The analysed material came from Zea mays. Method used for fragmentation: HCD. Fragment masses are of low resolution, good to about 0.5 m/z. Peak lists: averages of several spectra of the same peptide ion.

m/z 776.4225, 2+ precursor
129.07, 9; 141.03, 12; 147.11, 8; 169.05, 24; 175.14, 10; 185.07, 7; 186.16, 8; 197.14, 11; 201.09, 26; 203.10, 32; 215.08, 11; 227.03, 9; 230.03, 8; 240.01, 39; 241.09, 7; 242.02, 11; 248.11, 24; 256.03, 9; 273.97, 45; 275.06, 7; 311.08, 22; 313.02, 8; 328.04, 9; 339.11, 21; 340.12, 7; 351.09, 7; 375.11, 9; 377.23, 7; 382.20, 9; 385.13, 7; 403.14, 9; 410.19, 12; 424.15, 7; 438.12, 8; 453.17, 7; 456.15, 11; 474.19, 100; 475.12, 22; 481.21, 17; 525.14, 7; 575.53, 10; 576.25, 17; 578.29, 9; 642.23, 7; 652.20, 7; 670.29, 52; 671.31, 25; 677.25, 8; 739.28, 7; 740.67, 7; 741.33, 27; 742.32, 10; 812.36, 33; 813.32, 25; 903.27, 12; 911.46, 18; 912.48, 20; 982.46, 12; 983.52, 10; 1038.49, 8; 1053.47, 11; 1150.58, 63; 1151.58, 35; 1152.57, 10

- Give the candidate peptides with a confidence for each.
  1) SDAKPAAVAAPVPETK - 99%

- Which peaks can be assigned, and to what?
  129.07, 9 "y1-H2O"; 141.03, 12 "n/a"; 147.11, 8 "y1"; 169.05, 24 "n/a"; 175.14, 10 "a2"; 185.07, 7 "b2-H2O"; 186.16, 8 "n/a"; 197.14, 11 "n/a"; 201.09, 26 "n/a"; 203.10, 32 "b2"; 215.08, 11 "n/a"; 227.03, 9 "n/a"; 230.03, 8 "y2-H2O"; 240.01, 39 "n/a"; 241.09, 7 "n/a"; 242.02, 11 "n/a"; 248.11, 24 "y2"; 256.03, 9 "b3-H2O"; 273.97, 45 "b3"; 275.06, 7 "n/a"; 311.08, 22 "n/a"; 313.02, 8 "n/a"; 328.04, 9 "n/a"; 339.11, 21 "n/a"; 340.12, 7 "n/a"; 351.09, 7 "n/a"; 375.11, 9 "n/a"; 377.23, 7 "y3"; 382.20, 9 "n/a"; 385.13, 7 "b4-NH3"; 403.14, 9 "n/a"; 410.19, 12 "n/a"; 424.15, 7 "n/a"; 438.12, 8 "n/a"; 453.17, 7 "n/a"; 456.15, 11 "y4-H2O or y9(2+)"; 474.19, 100 "y4"; 475.12, 22 "y4 13C"; 481.21, 17 "b5-H2O"; 525.14, 7 "n/a"; 575.53, 10 "n/a"; 576.25, 17 "n/a"; 578.29, 9 "n/a"; 642.23, 7 "n/a"; 652.20, 7 "y6-H2O"; 670.29, 52 "y6"; 671.31, 25 "y6 13C"; 677.25, 8 "n/a"; 739.28, 7 "n/a"; 740.67, 7 "n/a"; 741.33, 27 "y7"; 742.32, 10 "y7 13C"; 812.36, 33 "y8"; 813.32, 25 "n/a"; 903.27, 12 "n/a"; 911.46, 18 "y9"; 912.48, 20 "n/a"; 982.46, 12 "y10"; 983.52, 10 "n/a"; 1038.49, 8 "n/a"; 1053.47, 11 "y11"; 1150.58, 63 "y12"; 1151.58, 35 "y12 13C"; 1152.57, 10 "n/a"

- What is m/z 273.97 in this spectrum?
  Ion b3 is the peak at m/z 273.97: the first 3 residues (SDA), charge 1+.

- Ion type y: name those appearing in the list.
  y1, y2, y3, y4, y6, y7, y8, y9, y10, y11 and y12.

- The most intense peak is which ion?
  The peak at m/z 474.19 is the ion y4, which here means the last 4 residues (PETK), charge 1+.